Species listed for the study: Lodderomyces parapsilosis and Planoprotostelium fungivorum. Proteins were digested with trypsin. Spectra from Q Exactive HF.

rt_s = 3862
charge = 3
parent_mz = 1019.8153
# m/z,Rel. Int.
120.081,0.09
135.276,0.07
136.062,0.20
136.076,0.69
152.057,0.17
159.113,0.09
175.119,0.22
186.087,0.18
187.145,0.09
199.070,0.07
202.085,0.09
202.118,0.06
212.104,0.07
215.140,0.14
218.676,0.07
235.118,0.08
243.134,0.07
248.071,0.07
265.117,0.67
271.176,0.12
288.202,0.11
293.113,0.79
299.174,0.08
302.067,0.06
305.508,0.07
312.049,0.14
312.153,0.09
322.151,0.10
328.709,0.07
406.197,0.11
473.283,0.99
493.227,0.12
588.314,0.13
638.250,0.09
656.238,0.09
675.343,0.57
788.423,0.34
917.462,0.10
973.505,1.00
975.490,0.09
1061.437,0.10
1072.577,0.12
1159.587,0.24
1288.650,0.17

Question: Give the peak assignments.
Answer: [(175.12, "y1"), (288.20, "y2"), (473.28, "y4"), (588.31, "y5"), (675.34, "y6"), (788.42, "y7"), (973.51, "y9"), (1072.58, "y10"), (1288.65, "y12"), (293.11, "b2"), (406.20, "b3"), (493.23, "b4"), (1061.44, "b9"), (271.18, "y2-NH3"), (265.12, "a2"), (186.09, "int GQ"), (187.15, "int TI-CO"), (215.14, "int TI"), (235.12, "int HP"), (243.13, "int EL"), (248.07, "int SC(+57.02)"), (299.17, "int GQL"), (322.15, "int PSH"), (120.08, "imm(F)"), (136.08, "imm(Y)")]

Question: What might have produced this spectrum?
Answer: YELSC(+57.02)SPSHPSYFTIESVGQLSDGQLR [99%]

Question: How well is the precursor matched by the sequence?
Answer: Error in ppm: +1.8 (calculated m/z 1019.8135).